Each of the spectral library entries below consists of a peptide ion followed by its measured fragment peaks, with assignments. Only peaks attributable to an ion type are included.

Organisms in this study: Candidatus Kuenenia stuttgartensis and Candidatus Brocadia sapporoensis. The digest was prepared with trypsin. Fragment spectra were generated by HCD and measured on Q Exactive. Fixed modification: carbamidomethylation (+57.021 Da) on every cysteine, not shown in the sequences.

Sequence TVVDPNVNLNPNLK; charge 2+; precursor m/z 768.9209
129.102, int 6.00 [y1-H2O]
130.086, int 2.24 [y1-NH3]
147.112, int 3.16 [y1]
173.128, int 100.00 [a2]
183.112, int 1.44 [b2-H2O]
184.108, int 4.20 [int(PN-CO)]
185.092, int 2.47 [int(DP-CO)]
186.123, int 2.17 [int(NV-CO)]
187.107, int 1.52 [int(VD-CO)]
201.123, int 57.28 [b2]
212.102, int 26.78 [int(PN)]
213.086, int 1.89 [int(DP)]
214.118, int 1.83 [int(NV)]
215.102, int 2.76 [int(VD)]
228.134, int 3.40 [int(NL)]
260.196, int 5.84 [y2]
300.191, int 4.06 [b3]
311.170, int 8.69 [int(PNV)]
314.170, int 1.63 [int(VVD)]
325.186, int 7.40 [int(LNP)]
327.129, int 3.79 [int(DPN)]
342.176, int 1.99 [int(NLN)]
357.212, int 1.51 [y3-NH3]
374.239, int 2.38 [y3]
415.218, int 2.66 [b4]
425.213, int 5.43 [int(PNVN)]
426.197, int 4.16 [int(VDPN)]
439.229, int 3.23 [int(NLNP)]
453.281, int 1.82 [y4-H2O]
454.265, int 5.34 [y4-NH3]
471.292, int 37.21 [y4]
538.297, int 4.64 [int(PNVNL)]
561.815, int 2.94 [y10 2+]
568.308, int 4.62 [y5-NH3]
585.334, int 13.61 [y5]
652.340, int 5.14 [int(PNVNLN)]
698.418, int 6.51 [y6]
795.434, int 2.06 [y7-NH3]
812.460, int 15.97 [y7]
911.528, int 8.16 [y8]
1008.545, int 1.42 [y9-NH3]
1025.571, int 4.72 [y9]
1105.596, int 2.67 [y10-NH3]
1122.624, int 21.18 [y10]
1237.651, int 5.43 [y11]
1336.718, int 2.88 [y12]
Estimated confidence: near certain